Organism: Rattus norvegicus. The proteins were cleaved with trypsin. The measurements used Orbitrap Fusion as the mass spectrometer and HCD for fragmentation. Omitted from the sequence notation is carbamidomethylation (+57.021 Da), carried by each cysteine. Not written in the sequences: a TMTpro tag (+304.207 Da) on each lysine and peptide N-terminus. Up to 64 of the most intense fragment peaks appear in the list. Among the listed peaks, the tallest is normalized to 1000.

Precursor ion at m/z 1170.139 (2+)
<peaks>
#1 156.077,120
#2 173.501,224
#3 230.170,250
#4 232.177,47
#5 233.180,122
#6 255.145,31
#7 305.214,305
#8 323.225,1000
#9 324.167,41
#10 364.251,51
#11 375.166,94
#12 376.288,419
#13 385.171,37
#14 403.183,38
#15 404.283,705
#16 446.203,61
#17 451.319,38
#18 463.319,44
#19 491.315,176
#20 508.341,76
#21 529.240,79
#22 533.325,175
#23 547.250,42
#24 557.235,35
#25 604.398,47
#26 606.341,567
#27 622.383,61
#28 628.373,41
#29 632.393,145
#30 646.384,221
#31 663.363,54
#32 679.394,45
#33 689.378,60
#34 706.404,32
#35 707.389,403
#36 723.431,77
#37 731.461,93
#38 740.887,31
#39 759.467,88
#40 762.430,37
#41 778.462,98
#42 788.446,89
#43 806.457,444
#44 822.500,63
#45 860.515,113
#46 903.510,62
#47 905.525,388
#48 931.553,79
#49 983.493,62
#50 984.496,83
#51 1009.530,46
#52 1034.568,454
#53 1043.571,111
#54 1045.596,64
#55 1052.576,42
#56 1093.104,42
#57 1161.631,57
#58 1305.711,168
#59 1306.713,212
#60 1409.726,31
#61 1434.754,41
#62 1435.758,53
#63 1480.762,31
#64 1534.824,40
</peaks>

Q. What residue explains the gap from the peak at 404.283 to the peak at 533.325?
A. The gap equals 129.042 and corresponds to glutamate (E), which has a residue mass of 129.043.

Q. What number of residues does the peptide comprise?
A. 17 amino acid residues.

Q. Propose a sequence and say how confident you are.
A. VEVVGDGEAEEVVTNGK
Probability correct: 0.90
Runners-up: none close

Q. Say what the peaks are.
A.
305.214	whole tag
376.288	a1+
404.283	b1+
451.319	y1+
491.315	y2-NH3+
508.341	y2+
533.325	b2+
604.398	a3+
622.383	y3+
632.393	b3+
706.404	y4-NH3+
723.431	y4+
731.461	b4+
822.500	y5+
903.510	b6+

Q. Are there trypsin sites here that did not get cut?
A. None were missed.

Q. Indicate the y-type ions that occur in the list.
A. y1, y2, y3, y4 and y5.